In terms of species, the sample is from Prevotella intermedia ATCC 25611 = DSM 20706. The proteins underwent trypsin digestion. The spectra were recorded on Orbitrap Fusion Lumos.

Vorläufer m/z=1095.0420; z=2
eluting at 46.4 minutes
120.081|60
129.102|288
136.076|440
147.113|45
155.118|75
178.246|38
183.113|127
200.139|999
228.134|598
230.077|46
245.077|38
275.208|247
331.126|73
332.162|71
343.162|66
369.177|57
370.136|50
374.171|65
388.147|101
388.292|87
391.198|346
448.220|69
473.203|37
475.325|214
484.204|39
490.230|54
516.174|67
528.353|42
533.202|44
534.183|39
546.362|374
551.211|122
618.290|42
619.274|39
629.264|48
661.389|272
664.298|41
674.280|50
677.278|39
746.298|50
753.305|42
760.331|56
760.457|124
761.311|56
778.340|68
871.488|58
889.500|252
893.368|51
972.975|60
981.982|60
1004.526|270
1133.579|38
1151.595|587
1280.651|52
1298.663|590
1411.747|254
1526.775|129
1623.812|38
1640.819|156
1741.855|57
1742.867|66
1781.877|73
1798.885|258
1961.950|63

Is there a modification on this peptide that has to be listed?
No, none.

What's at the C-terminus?
K, lysine.

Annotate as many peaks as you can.
y1 +K at 147.113; y2 +K at 275.208; y3 +I at 388.292; y4 +S at 475.325; y5 +A at 546.362; y6 +D at 661.389; y7 +V at 760.457; y8 +E at 889.500; y9 +D at 1004.526; y10 +F at 1151.595; y11 +F at 1298.663; y12 +L at 1411.747; y13 +D at 1526.775; y14 +N at 1640.819; y15 +T at 1741.855; y16 +G at 1798.885; y17 +Y at 1961.950; b2 +NL at 228.134; b3 +Y at 391.198; b4 +G at 448.220; b7 +TND at 778.340; y1-H2O at 129.102; y5-H2O at 528.353; y8-H2O at 871.488; y10-H2O at 1133.579; y11-H2O at 1280.651; b3-NH3 at 374.171; b7-H2O at 760.331; b7-NH3 at 761.311; a2 at 200.139; ND internal at 230.077; DE internal at 245.077; TND internal at 331.126; NDL internal at 343.162; GTND internal at 388.147; NDLF internal at 490.230; immonium F at 120.081; immonium Y at 136.076; y15 isotope at 1742.867

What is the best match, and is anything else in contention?
NLYGTNDLFFDEVDASIKK
Confidence in the match: confident, 99%

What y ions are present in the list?
y1, y2, y3, y4, y5, y6, y7, y8, y9, y10, y11, y12, y13, y14, y15, y16 and y17.

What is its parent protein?
Uncharacterized protein (CTI18_06310, A0A2G8IBZ4), residues 81 to 99 (other genes whose proteins hold it: 8).